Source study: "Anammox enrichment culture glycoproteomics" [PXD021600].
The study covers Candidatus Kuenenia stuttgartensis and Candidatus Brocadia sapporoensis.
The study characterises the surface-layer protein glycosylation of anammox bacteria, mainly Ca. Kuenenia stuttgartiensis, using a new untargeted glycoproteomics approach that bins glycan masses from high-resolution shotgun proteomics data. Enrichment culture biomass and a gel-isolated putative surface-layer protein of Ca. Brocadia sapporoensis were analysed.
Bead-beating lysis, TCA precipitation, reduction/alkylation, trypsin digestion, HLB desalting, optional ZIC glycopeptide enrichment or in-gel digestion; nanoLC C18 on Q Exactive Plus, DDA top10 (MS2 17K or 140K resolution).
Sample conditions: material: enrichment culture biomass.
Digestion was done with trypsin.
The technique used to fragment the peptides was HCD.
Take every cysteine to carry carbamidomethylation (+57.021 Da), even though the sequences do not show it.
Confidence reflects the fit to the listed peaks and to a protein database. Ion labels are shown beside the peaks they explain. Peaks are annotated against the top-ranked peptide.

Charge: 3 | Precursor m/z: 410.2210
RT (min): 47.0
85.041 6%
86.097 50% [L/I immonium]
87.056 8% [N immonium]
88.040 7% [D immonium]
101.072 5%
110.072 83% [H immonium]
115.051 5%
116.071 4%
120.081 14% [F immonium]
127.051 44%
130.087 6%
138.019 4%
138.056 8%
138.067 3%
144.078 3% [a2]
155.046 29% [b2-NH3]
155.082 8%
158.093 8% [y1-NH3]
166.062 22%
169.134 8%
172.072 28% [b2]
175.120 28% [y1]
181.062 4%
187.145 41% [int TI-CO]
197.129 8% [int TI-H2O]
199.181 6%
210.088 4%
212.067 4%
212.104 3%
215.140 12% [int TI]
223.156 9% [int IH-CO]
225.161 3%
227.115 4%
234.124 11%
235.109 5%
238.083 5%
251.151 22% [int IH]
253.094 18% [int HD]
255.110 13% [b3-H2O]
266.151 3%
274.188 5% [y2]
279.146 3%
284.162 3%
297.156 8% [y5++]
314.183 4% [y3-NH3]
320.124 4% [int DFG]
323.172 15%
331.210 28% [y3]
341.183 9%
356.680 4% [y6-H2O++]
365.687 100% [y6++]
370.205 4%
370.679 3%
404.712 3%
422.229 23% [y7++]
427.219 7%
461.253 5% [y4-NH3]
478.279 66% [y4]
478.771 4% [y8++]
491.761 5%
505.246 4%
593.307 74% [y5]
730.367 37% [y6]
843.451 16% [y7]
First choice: GNTIIHDFGVR
Estimated probability: 99%
PTMs: none
Formula: C54H85N17O16
Calculated monoisotopic mass: 1227.6360 Da
Precursor error: +4.2 ppm
Intensity explained: 77%
Backbone bonds with an ion: 9 of 10